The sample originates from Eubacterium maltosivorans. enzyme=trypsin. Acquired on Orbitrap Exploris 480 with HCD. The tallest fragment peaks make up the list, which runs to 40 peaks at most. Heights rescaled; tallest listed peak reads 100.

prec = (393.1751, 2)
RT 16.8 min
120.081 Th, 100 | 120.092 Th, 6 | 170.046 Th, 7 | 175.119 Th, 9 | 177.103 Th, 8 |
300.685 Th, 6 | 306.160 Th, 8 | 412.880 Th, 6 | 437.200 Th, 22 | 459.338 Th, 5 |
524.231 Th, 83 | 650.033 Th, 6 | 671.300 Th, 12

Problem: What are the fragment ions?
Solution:
m/z 175.119: y1 +R
m/z 306.160: y2 +M
m/z 437.200: y3 +M
m/z 524.231: y4 +S
m/z 671.300: y5 +F
m/z 120.081: imm. F

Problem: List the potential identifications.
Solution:
  GGFSMMR (99%)

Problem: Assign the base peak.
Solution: m/z 120.081 is imm. F: the immonium ion of phenylalanine.

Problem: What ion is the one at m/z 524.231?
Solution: The ion y4 accounts for m/z 524.231: the last 4 residues (SMMR), charge 1+.